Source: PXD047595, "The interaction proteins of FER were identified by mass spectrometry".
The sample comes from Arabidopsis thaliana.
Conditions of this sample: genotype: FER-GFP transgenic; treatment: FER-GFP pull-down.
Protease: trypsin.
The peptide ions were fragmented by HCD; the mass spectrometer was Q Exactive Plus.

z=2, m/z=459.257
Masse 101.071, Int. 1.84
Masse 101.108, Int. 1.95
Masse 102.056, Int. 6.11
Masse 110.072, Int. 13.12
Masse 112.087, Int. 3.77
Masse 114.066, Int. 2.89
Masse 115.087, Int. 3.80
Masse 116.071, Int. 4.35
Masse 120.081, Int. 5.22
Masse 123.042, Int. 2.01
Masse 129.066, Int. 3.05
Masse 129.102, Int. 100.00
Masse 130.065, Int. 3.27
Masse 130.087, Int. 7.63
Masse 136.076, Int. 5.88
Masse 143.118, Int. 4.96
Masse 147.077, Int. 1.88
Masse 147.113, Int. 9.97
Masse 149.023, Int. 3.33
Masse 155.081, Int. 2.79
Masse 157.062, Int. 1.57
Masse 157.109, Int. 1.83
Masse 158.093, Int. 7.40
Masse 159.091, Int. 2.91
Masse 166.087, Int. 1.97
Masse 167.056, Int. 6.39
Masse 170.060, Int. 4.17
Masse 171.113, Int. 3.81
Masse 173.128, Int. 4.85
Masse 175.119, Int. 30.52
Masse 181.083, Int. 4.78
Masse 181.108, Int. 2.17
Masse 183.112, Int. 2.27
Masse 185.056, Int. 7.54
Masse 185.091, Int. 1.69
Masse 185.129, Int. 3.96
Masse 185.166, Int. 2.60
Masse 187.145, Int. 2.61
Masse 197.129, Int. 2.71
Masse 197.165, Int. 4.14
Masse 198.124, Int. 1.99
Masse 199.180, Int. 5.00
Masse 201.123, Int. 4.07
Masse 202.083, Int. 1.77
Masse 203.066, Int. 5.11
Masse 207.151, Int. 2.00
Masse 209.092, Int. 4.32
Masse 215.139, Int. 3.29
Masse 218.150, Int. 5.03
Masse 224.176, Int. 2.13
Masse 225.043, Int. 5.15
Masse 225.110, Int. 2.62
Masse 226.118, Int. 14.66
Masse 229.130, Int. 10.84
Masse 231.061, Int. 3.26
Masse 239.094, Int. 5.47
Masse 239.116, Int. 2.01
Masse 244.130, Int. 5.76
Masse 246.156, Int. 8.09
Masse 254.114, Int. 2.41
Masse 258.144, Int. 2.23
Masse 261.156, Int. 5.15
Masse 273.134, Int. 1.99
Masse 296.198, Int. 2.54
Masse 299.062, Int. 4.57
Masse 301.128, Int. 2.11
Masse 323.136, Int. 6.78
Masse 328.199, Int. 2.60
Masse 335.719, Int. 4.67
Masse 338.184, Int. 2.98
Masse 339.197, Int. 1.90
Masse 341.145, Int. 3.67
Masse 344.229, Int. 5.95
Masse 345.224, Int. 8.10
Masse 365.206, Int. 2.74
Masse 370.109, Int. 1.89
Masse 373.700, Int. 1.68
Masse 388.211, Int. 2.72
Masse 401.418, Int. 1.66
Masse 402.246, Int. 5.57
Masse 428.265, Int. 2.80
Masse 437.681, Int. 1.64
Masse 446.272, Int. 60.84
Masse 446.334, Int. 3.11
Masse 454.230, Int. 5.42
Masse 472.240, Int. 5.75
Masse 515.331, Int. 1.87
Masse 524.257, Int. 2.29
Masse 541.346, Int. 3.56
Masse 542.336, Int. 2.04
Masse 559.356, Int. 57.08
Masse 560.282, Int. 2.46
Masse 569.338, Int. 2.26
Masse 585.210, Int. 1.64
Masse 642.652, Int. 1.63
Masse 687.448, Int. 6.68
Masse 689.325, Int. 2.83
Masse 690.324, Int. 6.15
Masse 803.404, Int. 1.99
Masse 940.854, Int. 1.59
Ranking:
1. DDKLTVAR, 99%
Calculated monoisotopic mass: 916.4978 Da
Bond coverage: 6 of 7
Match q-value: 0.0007
Observed mass: 916.499 Da
Termini: one end was not made by the enzyme
Residues the ladder does not order: none
Fragment annotation:
175.119	y1
246.156	y2
345.224	y3
446.272	y4
559.356	y5
687.448	y6
344.229	y6++
231.061	b2
472.240	b4
157.109	y1-H2O
158.093	y1-NH3
229.130	y2-NH3
328.199	y3-NH3
428.265	y4-H2O
541.346	y5-H2O
335.719	y6-NH3++
341.145	b3-H2O
454.230	b4-H2O
203.066	a2
101.108	immonium K
112.087	immonium R-NH3